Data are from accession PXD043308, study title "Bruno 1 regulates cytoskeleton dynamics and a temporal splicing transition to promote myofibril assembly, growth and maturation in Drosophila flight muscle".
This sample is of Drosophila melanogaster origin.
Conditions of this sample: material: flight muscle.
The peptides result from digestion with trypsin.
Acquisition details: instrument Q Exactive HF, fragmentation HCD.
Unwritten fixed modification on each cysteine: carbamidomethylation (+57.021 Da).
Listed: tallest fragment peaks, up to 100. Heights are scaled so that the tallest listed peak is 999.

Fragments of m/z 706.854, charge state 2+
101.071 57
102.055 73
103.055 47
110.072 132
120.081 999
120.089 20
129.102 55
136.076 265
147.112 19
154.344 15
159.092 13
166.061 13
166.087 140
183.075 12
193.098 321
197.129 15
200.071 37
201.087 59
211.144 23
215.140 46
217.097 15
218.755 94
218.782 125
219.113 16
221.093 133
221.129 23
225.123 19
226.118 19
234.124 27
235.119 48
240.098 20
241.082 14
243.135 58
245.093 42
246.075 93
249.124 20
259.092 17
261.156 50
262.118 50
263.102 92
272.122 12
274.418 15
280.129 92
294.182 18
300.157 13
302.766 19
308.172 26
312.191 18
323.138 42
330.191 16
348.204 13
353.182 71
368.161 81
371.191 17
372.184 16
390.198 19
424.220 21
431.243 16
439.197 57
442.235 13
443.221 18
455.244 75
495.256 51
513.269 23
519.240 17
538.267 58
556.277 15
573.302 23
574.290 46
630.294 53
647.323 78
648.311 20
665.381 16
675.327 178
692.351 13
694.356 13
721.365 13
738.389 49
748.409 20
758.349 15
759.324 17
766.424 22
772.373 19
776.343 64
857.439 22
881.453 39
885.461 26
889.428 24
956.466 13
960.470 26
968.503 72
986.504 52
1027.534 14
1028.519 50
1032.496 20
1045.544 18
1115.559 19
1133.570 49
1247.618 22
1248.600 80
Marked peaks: 166.087 = y1+ | 280.129 = y2+ | 738.389 = y6+ | 1045.544 = y9+ | 221.093 = b2+ | 368.161 = b3+ | 439.197 = b4+ | 538.267 = b5+ | 675.327 = b6+ | 772.373 = b7+ | 885.461 = b8+ | 986.504 = b9+ | 1133.570 = b10+ | 1247.618 = b11+ | 262.118 = y2-H2O+ | 263.102 = y2-NH3+ | 721.365 = y6-NH3+ | 857.439 = y7-H2O+ | 1027.534 = y9-H2O+ | 1028.519 = y9-NH3+ | 968.503 = b9-H2O+ | 1115.559 = b10-H2O+ | 193.098 = a2+ | 197.129 = int(LT-H2O) | 211.144 = int(PL) | 215.140 = int(LT) | 219.113 = int(FA) | 221.129 = int(TF-CO) | 235.119 = int(HP) | 249.124 = int(TF) | 294.182 = int(PLT-H2O) | 308.172 = int(AVH) | 312.191 = int(PLT) | 348.204 = int(HPL) | 573.302 = int(PLTFN) | 110.072 = immonium H | 120.081 = immonium F | 136.076 = immonium Y
Proposed peptide: GYFAVHPLTFNF
Estimated confidence: 99%
Monoisotopic mass: 1411.6925 Da
Share of listed intensity explained: 61%
Protein: Complex I assembly factor Egm, mitochondrial (Egm, Q5U117)
Taxon: Drosophila melanogaster
Order taken from the database: G1-Y2